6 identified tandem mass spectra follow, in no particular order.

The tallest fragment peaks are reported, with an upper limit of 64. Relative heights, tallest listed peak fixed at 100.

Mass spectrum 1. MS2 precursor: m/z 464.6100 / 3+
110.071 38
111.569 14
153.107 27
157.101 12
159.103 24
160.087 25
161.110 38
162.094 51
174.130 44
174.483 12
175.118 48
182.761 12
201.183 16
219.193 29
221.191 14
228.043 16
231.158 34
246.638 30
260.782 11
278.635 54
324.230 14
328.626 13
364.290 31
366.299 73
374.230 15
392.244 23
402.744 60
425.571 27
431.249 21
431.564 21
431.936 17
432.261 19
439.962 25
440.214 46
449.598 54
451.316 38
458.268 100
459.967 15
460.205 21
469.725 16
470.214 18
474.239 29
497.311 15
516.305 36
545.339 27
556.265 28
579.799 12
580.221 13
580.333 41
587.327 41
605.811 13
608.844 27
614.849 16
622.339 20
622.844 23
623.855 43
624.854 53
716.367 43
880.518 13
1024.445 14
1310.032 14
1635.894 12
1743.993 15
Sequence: [iTRAQ8plex]-RTIELNQGR with an M+1 precursor (99%)
Source protein: Protein fucoxanthin chlorophyll a/c protein (Lhcf9, B7G955); Residues the ladder does not order: T2-I3
Assigned peaks: 175.118 -> y(1); 231.158 -> b(1)²⁺; 402.744 -> b(4)²⁺; 458.268 -> prec-H2O³⁺; 474.239 -> y(4); 516.305 -> b(6)²⁺; 545.339 -> b(2)-NH3; 580.333 -> b(7)²⁺; 587.327 -> y(5); 608.844 -> b(8)²⁺; 716.367 -> y(6)

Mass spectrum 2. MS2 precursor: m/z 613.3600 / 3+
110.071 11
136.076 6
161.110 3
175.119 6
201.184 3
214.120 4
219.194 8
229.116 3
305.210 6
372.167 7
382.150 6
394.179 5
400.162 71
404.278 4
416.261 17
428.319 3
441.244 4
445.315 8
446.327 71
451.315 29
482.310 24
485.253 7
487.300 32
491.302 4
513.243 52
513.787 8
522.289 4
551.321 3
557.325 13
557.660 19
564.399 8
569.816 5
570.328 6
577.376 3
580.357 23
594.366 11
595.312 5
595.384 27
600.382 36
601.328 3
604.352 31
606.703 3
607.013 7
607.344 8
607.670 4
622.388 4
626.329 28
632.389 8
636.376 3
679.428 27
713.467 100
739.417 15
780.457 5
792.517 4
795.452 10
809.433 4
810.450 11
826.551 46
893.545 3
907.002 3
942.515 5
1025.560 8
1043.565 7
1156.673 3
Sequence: [iTRAQ8plex]-LDVYFTIVEK[iTRAQ8plex] with an M+3 precursor (90%)
Source protein: AB hydrolase-1 domain-containing protein (PHATRDRAFT_47448, B7G3E7); Residues the ladder does not order: L1-V3
Assigned peaks: 136.076 -> imm(Y); 305.210 -> cleaved tag; 451.315 -> y(1); 580.357 -> y(2); 632.389 -> b(3); 679.428 -> y(3); 792.517 -> y(4); 795.452 -> b(4); 893.545 -> y(5); 942.515 -> b(5); 1025.560 -> b(6)-H2O; 1043.565 -> b(6)

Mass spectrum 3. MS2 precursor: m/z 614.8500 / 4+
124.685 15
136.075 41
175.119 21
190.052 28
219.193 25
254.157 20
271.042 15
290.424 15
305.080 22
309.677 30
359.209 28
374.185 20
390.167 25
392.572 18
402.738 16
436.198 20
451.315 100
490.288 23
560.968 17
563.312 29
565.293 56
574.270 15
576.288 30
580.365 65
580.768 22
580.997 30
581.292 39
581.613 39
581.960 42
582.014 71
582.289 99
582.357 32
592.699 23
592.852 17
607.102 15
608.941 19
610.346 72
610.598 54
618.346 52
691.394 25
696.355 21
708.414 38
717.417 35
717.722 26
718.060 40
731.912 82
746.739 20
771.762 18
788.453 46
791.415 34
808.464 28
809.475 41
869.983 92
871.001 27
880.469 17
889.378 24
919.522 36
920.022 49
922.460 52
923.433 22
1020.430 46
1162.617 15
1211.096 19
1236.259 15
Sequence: [iTRAQ8plex]-NAQVYIGTEK[iTRAQ8plex]SERPVR with an M+1 precursor (90%)
Source protein: Acetyl-coa carboxylase (ACC1, B7G7S4); Residues the ladder does not order: N1-A2, G7-E9, K10-V15
Assigned peaks: 136.075 -> imm(Y); 175.119 -> y(1); 392.572 -> y(7)³⁺; 490.288 -> b(2); 610.346 -> prec-NH3⁴⁺; 610.598 -> prec-NH3⁴⁺ iso1; 618.346 -> b(3); 717.417 -> b(4); 731.912 -> y(10)²⁺; 788.453 -> y(11)²⁺; 869.983 -> y(12)²⁺; 880.469 -> b(5); 919.522 -> y(13)²⁺; 920.022 -> y(13)²⁺ iso1

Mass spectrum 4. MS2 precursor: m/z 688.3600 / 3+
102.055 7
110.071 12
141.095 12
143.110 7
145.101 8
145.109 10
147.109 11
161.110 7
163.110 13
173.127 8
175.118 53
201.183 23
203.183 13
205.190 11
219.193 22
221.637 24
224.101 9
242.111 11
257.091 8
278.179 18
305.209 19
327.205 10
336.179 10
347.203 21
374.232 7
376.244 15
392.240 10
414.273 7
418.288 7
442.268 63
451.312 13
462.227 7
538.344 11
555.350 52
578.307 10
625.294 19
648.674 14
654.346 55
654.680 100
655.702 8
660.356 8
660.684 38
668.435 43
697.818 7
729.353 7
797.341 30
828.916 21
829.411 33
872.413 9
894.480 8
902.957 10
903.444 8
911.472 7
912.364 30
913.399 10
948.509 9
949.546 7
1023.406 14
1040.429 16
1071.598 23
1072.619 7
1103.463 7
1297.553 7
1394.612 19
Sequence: [iTRAQ8plex]-HIIPGSIQDGDYDTAR with an M+1 precursor (99%)
Source protein: Uncharacterized protein (PHATRDRAFT_49509, B7GAU8); Residues the ladder does not order: G5-I7, G10-D11, T14-A15
Assigned peaks: 110.071 -> imm(H); 175.118 -> y(1); 221.637 -> b(1)²⁺; 224.101 -> int(PGS-H2O); 242.111 -> int(PGS); 278.179 -> b(2)²⁺; 305.209 -> cleaved tag; 347.203 -> y(3); 414.273 -> a(1); 442.268 -> b(1); 462.227 -> y(4); 555.350 -> b(2); 625.294 -> y(5); 668.435 -> b(3); 697.818 -> y(13)²⁺; 797.341 -> y(7); 912.364 -> y(8); 1023.406 -> y(9)-NH3; 1040.429 -> y(9); 1297.553 -> y(12); 1394.612 -> y(13)

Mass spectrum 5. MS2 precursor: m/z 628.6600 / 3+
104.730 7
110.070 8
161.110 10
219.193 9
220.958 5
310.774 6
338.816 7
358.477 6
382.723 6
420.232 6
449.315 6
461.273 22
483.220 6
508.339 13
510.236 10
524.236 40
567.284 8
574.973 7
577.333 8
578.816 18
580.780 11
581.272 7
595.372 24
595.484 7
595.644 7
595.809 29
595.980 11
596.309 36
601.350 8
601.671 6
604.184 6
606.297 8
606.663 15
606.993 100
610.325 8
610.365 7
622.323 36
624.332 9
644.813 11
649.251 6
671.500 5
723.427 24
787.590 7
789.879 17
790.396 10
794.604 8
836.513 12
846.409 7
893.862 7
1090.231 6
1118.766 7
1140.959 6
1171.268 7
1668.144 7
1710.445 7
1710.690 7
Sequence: [iTRAQ8plex]-DVM[Oxidation]EDHLQSGK[iTRAQ8plex] with an M+1 precursor (98%)
Source protein: Prolyl endopeptidase (PHATRDRAFT_24161, B7GEE0); Residues the ladder does not order: V2-H6, G10-K11
Assigned peaks: 110.070 -> imm(H); 420.232 -> b(1); 508.339 -> y(2); 524.236 -> b(6)²⁺; 580.780 -> b(7)²⁺; 595.372 -> y(3); 606.993 -> prec-CH4SO³⁺; 622.323 -> prec-H2O³⁺; 644.813 -> b(8)²⁺; 723.427 -> y(4); 836.513 -> y(5); 846.409 -> b(5)-CH4SO

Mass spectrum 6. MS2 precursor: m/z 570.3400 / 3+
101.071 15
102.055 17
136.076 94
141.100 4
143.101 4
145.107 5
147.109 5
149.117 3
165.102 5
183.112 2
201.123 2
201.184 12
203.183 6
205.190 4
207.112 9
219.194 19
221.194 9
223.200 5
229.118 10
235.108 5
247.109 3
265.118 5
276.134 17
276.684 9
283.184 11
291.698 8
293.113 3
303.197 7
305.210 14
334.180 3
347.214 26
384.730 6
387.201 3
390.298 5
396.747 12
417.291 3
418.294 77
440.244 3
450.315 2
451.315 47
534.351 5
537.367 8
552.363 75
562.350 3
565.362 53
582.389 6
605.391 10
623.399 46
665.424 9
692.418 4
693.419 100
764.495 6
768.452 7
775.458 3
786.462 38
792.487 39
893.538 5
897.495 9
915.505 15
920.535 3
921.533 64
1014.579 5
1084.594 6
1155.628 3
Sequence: [iTRAQ8plex]-LFQVEYATK[iTRAQ8plex] with an M+2 precursor (99%)
Source protein: Proteasome subunit alpha type (PHATRDRAFT_5685, B7GCR3); Residues the ladder does not order: none
Assigned peaks: 101.071 -> imm(Q); 102.055 -> imm(E); 136.076 -> imm(Y); 201.123 -> int(VE-CO); 207.112 -> int(YA-CO); 229.118 -> int(VE); 235.108 -> int(YA); 265.118 -> int(EY-CO); 276.134 -> int(FQ); 276.684 -> y(2)²⁺; 293.113 -> int(EY); 303.197 -> y(3)-H2O²⁺; 305.210 -> cleaved tag; 384.730 -> y(4)-H2O²⁺; 390.298 -> a(1); 418.294 -> b(1); 451.315 -> y(1); 534.351 -> y(2)-H2O; 537.367 -> a(2); 552.363 -> y(2); 565.362 -> b(2); 605.391 -> y(3)-H2O; 623.399 -> y(3); 665.424 -> a(3); 693.419 -> b(3); 764.495 -> a(4); 768.452 -> y(4)-H2O; 775.458 -> b(4)-NH3; 786.462 -> y(4); 792.487 -> b(4); 893.538 -> a(5); 897.495 -> y(5)-H2O; 915.505 -> y(5); 921.533 -> b(5); 1014.579 -> y(6); 1084.594 -> b(6); 1155.628 -> b(7)

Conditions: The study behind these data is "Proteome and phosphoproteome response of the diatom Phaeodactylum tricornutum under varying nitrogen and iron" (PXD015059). The specimen is from Phaeodactylum tricornutum. The protein sample was treated with trypsin for digestion. Spectra from LTQ Orbitrap Velos.